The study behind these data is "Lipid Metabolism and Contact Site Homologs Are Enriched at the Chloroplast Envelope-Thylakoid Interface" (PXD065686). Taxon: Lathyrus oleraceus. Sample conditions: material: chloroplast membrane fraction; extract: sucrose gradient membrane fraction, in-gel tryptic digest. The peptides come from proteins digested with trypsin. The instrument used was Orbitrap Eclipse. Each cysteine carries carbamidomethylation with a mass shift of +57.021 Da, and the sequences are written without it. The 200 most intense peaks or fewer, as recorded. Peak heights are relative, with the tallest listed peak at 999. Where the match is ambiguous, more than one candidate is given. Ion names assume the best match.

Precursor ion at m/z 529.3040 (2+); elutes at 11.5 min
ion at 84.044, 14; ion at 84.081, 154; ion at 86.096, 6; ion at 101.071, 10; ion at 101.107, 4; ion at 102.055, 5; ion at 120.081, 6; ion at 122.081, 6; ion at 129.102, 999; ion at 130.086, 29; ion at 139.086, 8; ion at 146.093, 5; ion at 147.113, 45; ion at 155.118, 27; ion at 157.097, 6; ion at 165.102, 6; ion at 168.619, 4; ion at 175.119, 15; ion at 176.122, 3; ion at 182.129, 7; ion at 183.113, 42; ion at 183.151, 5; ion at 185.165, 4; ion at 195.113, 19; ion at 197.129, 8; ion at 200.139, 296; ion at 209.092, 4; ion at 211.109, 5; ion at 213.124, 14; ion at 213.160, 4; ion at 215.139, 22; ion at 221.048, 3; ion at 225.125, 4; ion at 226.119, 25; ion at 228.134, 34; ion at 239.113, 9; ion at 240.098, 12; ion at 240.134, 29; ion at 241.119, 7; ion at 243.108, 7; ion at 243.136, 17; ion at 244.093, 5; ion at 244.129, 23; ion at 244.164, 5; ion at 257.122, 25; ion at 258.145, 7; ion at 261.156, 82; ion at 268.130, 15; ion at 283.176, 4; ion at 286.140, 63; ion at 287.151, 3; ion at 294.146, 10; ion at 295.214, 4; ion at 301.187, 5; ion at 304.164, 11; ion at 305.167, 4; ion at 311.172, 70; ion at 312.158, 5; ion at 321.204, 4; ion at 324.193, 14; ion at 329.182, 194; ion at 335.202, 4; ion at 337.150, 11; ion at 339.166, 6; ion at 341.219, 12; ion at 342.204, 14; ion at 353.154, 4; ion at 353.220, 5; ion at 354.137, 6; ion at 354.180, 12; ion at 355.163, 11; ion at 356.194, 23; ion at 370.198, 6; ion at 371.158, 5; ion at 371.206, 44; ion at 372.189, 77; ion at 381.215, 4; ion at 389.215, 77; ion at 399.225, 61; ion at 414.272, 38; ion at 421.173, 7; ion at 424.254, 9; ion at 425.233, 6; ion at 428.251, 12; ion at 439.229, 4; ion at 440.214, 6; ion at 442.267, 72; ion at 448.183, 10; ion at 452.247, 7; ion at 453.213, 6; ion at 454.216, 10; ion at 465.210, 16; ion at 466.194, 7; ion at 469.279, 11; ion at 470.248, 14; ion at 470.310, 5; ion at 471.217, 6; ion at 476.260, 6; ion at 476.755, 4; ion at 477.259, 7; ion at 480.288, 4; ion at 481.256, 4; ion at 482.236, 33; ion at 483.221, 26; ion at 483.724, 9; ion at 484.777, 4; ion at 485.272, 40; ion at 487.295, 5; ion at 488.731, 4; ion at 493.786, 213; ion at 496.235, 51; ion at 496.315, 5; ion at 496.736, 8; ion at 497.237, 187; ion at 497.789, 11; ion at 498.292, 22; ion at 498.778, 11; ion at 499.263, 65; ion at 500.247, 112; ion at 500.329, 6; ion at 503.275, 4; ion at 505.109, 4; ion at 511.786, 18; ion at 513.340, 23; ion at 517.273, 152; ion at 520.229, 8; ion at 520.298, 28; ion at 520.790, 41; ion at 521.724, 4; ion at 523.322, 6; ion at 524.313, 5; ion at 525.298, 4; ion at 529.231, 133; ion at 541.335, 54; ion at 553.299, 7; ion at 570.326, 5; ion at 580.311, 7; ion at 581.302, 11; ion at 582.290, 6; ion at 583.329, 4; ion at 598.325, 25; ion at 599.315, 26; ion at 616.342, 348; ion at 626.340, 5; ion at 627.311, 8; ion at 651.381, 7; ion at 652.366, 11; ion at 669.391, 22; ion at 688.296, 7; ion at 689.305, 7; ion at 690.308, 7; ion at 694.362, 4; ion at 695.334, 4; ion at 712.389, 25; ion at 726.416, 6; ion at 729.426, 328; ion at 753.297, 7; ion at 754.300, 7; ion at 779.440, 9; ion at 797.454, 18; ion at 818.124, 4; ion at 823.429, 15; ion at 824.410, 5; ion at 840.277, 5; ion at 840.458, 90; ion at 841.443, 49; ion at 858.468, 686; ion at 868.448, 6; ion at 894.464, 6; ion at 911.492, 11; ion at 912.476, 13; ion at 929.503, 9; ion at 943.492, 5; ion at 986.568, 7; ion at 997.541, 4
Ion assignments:
| m/z | ion |
|---|---|
| 147.113 | y1 |
| 261.156 | y2 |
| 389.215 | y3 |
| 517.273 | y4 |
| 616.342 | y5 |
| 729.426 | y6 |
| 858.468 | y7 |
| 986.568 | y8 |
| 493.786 | y8++ |
| 200.139 | b2 |
| 329.182 | b3 |
| 442.267 | b4 |
| 541.335 | b5 |
| 669.391 | b6 |
| 335.202 | b6++ |
| 797.454 | b7 |
| 911.492 | b8 |
| 129.102 | y1-H2O |
| 130.086 | y1-NH3 |
| 244.129 | y2-NH3 |
| 371.206 | y3-H2O |
| 372.189 | y3-NH3 |
| 499.263 | y4-H2O |
| 500.247 | y4-NH3 |
| 599.315 | y5-NH3 |
| 840.458 | y7-H2O |
| 841.443 | y7-NH3 |
| 484.777 | y8-H2O++ |
| 485.272 | y8-NH3++ |
| 182.129 | b2-H2O |
| 183.113 | b2-NH3 |
| 311.172 | b3-H2O |
| 312.158 | b3-NH3 |
| 424.254 | b4-H2O |
| 213.124 | b4-NH3++ |
| 523.322 | b5-H2O |
| 524.313 | b5-NH3 |
| 651.381 | b6-H2O |
| 652.366 | b6-NH3 |
| 779.440 | b7-H2O |
| 894.464 | b8-NH3 |
| 301.187 | a3 |
| 414.272 | a4 |
| 513.340 | a5 |
| 520.298 | precursor-H2O++ |
| 520.790 | precursor-NH3++ |
| 185.165 | internal-IV-CO |
| 213.160 | internal-IV |
| 215.139 | internal-EI-CO |
| 225.125 | internal-EI-H2O |
| 228.134 | internal-VQ |
| 240.134 | internal-KE-H2O |
| 243.108 | internal-QN |
| 243.136 | internal-EI |
| 258.145 | internal-KE |
| 324.193 | internal-EIV-H2O |
| 341.219 | internal-IVQ |
| 342.204 | internal-EIV |
| 356.194 | internal-VQQ |
| 469.279 | internal-IVQQ |
| 84.044 | imm E-H2O |
| 84.081 | imm K-NH3 |
| 86.096 | imm L/I |
| 101.071 | imm Q |
| 101.107 | imm K |
| 102.055 | imm E |
Possible peptides:
#1 AKEIVQQNK: confident
Modified residues: none
Theoretical neutral mass: 1056.5928 Da
Matched intensity: 78%
Observed mass: 1056.593 Da
Order not shown by the fragments: none